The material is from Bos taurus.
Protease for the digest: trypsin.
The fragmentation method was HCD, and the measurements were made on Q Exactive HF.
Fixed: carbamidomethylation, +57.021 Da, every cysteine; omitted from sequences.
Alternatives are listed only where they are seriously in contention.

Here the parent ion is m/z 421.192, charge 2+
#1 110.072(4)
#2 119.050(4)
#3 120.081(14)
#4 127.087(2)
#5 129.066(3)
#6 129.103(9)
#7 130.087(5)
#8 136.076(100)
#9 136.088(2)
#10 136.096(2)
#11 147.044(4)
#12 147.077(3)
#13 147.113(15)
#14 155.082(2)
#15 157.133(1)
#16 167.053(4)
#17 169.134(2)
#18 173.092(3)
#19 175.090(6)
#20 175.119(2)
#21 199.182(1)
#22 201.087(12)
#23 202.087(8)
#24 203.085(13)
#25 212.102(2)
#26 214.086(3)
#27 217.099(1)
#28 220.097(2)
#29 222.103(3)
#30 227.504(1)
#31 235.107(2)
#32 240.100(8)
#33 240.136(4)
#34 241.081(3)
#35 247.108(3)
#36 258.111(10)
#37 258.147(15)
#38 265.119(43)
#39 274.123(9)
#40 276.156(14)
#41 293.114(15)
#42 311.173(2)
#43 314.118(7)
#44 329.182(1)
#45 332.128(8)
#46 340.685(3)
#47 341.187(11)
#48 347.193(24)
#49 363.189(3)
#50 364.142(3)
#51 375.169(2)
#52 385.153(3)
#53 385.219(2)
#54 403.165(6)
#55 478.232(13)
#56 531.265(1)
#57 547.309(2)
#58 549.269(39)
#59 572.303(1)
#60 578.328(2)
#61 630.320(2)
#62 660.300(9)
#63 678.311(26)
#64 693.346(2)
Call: YEAMAEK - 99%
Mods: none
Matched intensity: 74%
Bond coverage: 6 of 6
Measured neutral mass: 840.369 Da
Ion assignments: [(136.076, "immonium Y"), (265.119, "a(2)"), (549.269, "y(5)"), (678.311, "y(6)"), (347.193, "y(3)"), (258.147, "y(2)-H2O"), (147.113, "y(1)"), (293.114, "b(2)"), (276.156, "y(2)"), (203.085, "internal AM"), (478.232, "y(4)"), (201.087, "internal EA"), (660.300, "y(6)-H2O"), (129.103, "y(1)-H2O"), (274.123, "internal AMA"), (332.128, "internal EAM"), (314.118, "internal EAM-H2O"), (175.090, "internal AM-CO"), (403.165, "internal EAMA"), (130.087, "y(1)-NH3"), (173.092, "internal EA-CO"), (329.182, "y(3)-H2O"), (531.265, "y(5)-H2O")]